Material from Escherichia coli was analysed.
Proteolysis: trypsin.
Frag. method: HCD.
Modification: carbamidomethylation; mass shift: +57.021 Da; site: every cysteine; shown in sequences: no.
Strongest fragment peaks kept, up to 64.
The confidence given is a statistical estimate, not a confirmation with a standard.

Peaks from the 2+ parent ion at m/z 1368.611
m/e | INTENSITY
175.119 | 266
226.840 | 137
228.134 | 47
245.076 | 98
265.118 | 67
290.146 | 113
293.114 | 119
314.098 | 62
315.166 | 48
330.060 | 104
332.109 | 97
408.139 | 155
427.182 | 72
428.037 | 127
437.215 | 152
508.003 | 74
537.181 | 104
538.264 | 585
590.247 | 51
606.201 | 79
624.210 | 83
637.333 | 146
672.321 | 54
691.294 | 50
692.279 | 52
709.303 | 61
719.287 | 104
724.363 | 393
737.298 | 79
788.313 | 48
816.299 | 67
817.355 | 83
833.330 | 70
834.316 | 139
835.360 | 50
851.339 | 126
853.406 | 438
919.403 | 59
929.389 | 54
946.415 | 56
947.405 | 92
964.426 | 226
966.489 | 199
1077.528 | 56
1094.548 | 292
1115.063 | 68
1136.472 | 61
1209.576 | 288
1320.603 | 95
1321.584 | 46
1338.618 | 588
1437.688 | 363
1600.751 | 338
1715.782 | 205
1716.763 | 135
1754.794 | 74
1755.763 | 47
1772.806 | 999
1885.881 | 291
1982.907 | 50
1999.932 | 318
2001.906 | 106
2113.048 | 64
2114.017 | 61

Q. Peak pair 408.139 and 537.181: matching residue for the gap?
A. Measured gap 129.042 versus residue mass 129.043: a match to glutamate (E).

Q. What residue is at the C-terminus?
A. Arginine (R)

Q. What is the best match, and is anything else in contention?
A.
* YEDESLNLGDYVEDQIESVTFDR (0.99)

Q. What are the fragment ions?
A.
175.119,y1
290.146,y2
437.215,y3
538.264,y4
637.333,y5
724.363,y6
853.406,y7
966.489,y8
1094.548,y9
1209.576,y10
1338.618,y11
1437.688,y12
1600.751,y13
1715.782,y14
1772.806,y15
1885.881,y16
1999.932,y17
293.114,b2
408.139,b3
537.181,b4
624.210,b5
737.298,b6
851.339,b7
964.426,b8
1136.472,b10
1077.528,y9-NH3
1320.603,y11-H2O
1321.584,y11-NH3
1754.794,y15-H2O
1755.763,y15-NH3
1982.907,y17-NH3
606.201,b5-H2O
719.287,b6-H2O
833.330,b7-H2O
834.316,b7-NH3
946.415,b8-H2O
947.405,b8-NH3
265.118,a2
709.303,a6
228.134,int LN
245.076,int ED
314.098,int DES-H2O
315.166,int SLN
332.109,int DES

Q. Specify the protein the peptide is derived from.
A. Transcription termination/antitermination protein NusA (nusA, P0AFF8), residues 82 to 104.

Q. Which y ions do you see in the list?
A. y1, y2, y3, y4, y5, y6, y7, y8, y9, y10, y11, y12, y13, y14, y15, y16 and y17.